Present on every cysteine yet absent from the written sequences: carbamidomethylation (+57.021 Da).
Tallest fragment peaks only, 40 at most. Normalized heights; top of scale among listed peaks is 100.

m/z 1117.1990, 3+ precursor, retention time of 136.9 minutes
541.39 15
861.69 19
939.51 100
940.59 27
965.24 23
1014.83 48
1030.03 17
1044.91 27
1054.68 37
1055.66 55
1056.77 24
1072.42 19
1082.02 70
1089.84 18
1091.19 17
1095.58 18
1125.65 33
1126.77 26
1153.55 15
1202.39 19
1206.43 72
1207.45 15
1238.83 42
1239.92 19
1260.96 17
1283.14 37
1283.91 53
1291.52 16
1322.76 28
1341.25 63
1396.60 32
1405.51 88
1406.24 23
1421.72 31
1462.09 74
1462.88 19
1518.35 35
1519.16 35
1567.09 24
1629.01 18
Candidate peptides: {"ADKLIEDYMQDVKGDENFIADGLSFEQMK": "probable, 90%"}
Calculated monoisotopic mass: 3348.5530 Da
Error: +6.6 ppm
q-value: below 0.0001
Source protein: Glycine--tRNA ligase (glyQS, A6QHA8)
Taxon: Staphylococcus aureus
Neutral mass: 3348.575 Da
Assigned peaks:
mz,ion
541.39,b5
861.69,b15++
939.51,y8
940.59,y8 isotope
965.24,y17++
1014.83,y18++
1054.68,y9
1055.66,y27+++
1072.42,y19++
1125.65,y10
1126.77,y10 isotope
1206.43,b21++
1238.83,y11
1239.92,y11 isotope
1283.14,y22++
1291.52,b23++
1322.76,b11
1405.51,y24++
1421.72,b12
1462.09,y25++
1518.35,y26++
1629.01,y14

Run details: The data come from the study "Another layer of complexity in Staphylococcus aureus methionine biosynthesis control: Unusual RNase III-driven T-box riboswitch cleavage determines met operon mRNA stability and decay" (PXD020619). The analysed material came from Staphylococcus aureus subsp. aureus str. Newman. Conditions of this sample: strain: Newman; material: cells; medium: chemically defined medium without methionine; treatment: methionine addition after methionine deprivation; dose: 10 mM methionine; time: 240 min after methionine addition; method: Orbitrap Elite, label-free. Protease used: trypsin. Precursor fragmentation: CID. Expect fragment mass errors of up to 0.5 m/z.